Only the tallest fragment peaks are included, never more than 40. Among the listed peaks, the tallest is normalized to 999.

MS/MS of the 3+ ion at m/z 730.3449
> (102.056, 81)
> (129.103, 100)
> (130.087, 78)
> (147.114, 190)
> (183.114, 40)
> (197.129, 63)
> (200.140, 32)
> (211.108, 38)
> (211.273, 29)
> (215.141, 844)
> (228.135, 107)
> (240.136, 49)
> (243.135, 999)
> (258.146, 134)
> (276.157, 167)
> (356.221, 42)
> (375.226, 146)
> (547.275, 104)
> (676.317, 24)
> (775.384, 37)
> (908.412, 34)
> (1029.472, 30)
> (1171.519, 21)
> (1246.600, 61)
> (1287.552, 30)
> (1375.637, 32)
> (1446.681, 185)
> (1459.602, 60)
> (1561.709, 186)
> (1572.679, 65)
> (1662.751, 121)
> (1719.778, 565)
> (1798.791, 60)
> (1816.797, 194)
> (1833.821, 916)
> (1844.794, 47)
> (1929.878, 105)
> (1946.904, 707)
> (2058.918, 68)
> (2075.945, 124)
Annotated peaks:
147.114 y1 +K
276.157 y2 +E
375.226 y3 +V
547.275 y5 +GD
676.317 y6 +E
775.384 y7 +V
1246.600 y11
1375.637 y12 +E
1446.681 y13 +A
1561.709 y14 +D
1662.751 y15 +T
1719.778 y16 +G
1833.821 y17 +N
1946.904 y18 +I
2075.945 y19 +E
243.135 b2 +LE
356.221 b3 +I
129.103 y1-H2O
130.087 y1-NH3
258.146 y2-H2O
1816.797 y17-NH3
908.412 y17-H2O++
1929.878 y18-NH3
2058.918 y19-NH3
215.141 a2
200.140 int(IN-CO)
228.135 int(IN)
102.056 imm E
Peptide: LEINGTDAEAERDVEGDVEK (prob. 0.99)
Mods: none
Error: -0.1 ppm
Bond coverage: 15 of 19
Source protein: Electron transfer flavoprotein subunit beta (etfB, P94550)
Species: Bacillus subtilis
Order taken from the database: A10-D13, G16-D17

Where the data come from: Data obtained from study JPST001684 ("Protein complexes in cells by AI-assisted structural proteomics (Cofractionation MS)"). The biological material was derived from Bacillus subtilis subsp. subtilis str. 168. Recorded for this sample: strain: 168. Proteins were digested with trypsin. Measured on Q Exactive.